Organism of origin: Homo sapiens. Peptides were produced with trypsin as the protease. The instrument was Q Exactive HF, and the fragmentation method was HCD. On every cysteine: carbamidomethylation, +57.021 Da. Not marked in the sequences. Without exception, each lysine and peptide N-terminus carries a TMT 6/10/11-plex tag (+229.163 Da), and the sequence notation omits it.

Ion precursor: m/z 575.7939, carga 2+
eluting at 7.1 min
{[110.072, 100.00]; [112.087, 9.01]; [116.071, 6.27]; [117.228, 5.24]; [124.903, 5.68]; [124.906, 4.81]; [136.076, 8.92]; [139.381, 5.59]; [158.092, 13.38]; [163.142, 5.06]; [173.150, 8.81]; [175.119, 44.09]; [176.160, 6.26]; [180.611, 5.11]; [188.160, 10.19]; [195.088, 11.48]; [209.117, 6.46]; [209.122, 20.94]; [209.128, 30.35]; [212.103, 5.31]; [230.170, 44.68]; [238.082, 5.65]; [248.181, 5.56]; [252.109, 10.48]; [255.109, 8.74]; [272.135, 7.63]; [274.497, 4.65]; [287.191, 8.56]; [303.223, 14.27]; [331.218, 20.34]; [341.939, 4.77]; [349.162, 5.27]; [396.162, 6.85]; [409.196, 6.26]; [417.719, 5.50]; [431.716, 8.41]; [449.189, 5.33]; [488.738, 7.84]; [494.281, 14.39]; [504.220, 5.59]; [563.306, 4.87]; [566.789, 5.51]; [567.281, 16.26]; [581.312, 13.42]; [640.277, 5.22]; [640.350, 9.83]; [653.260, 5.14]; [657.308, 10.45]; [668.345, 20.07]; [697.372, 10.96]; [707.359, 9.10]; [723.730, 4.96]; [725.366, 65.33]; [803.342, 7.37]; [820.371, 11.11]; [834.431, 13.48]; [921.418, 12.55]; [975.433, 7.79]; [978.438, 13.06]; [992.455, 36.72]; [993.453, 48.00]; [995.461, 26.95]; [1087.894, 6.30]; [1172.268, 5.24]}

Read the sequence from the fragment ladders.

The precursor has m/z 575.7939 and charge 2+, which gives a neutral mass of 1149.573 Da.

y series | from C-terminus | start H2O + H+ (19.018):
y1 175.119: +156.101 = R
y(n) 657.308: +482.189 = an unassigned stretch
y(n) 820.371: +163.063 = Y
Last y ion to whole peptide (MH+): 330.21 = T with the terminal +229.16

Reading from the N-terminal end, the b series starts at a proton (1.007):
b1 331.218: +330.211 = T with the terminal +229.16
b2 494.281: +163.063 = Y
b3 581.312: +87.031 = S
b4 668.345: +87.033 = S
b5 725.366: +57.021 = G
The last b ion falls 407.20 short of MH+ minus water, which corresponds to an unassigned stretch

b 725.366 plus y 175.119 differs from the neutral mass plus two protons by 251.10 = a gap consistent with H + N

Partial sequence: TYSSG[gap 251.10]R.

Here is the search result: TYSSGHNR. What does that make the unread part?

251.10 Da is HN, whose residues add up to 251.102.
Total: 1149.573 Da calculated, 1149.573 Da from the precursor.

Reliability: 99%
Assignments: y1+ 175.119, y6+ 657.308, y7+ 820.371, b1+ 331.218, b2+ 494.281, b3+ 581.312, b4+ 668.345, b5+ 725.366, b6++ 431.716, b7++ 488.738, y1-NH3+ 158.092, y2-NH3+ 272.135, y3-NH3+ 409.196, y6-NH3+ 640.277, y7-NH3+ 803.342, b3-H2O+ 563.306, b5-H2O+ 707.359, a1+ 303.223, a4+ 640.350, a5+ 697.372, p-H2O++ 566.789, p-NH3++ 567.281, internal GH 195.088, internal HN 252.109, internal SGHN 396.162, imm(H) 110.072, imm(R-NH3) 112.087, imm(Y) 136.076, intact tag 230.170